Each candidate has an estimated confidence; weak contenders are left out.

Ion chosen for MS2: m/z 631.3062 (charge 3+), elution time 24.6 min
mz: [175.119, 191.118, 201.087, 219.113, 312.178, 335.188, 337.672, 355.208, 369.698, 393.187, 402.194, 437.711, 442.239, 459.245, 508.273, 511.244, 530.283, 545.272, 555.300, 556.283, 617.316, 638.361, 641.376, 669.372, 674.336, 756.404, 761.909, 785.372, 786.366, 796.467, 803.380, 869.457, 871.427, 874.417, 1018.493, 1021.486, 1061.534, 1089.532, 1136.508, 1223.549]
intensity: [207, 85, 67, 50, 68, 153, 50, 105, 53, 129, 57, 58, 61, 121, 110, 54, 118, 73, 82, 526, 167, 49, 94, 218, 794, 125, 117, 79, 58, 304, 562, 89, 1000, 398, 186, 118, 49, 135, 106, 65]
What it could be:
  (+27.99)-RAVSNLSDFAEGSAFHR: 0.85
Modifications: formylation on the N-terminus; Elemental formula: C81H122N26O27; Precursor error: -0.3 ppm; Share of listed intensity explained: 88%; Bond coverage: 14 of 16; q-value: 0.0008; Protein's organism: Caulobacter vibrioides; Measured neutral mass: 1890.897 Da; Order not fixed by the main ion series: R1-V3
Matched peaks:
175.119  y1
191.118  int FA-CO
201.087  int AE
219.113  int FA
312.178  y2
335.188  b6²⁺
337.672  y6²⁺
355.208  b3
369.698  b7-H2O²⁺
393.187  y7-H2O²⁺
402.194  y7²⁺
437.711  y8²⁺
442.239  b4
459.245  y3
511.244  y9²⁺
530.283  y4
545.272  b10²⁺
556.283  b5
617.316  y5
641.376  a6
669.372  b6
674.336  y6
756.404  b7
785.372  y7-H2O
803.380  y7
871.427  b8
874.417  y8
1018.493  b9
1021.486  y9
1061.534  a10
1089.532  b10
1136.508  y10
1223.549  y11

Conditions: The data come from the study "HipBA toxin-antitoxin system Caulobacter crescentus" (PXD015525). The sample under study is from Caulobacter vibrioides NA1000. Conditions of this sample: strain: NA1000; material: cells; genotype: wild type; time: exponential phase; medium: PYE; extract: SCX fraction, IMAC phosphopeptide enrichment. Proteins were cut into peptides with trypsin. Fragment spectra were generated by HCD and measured on Q Exactive.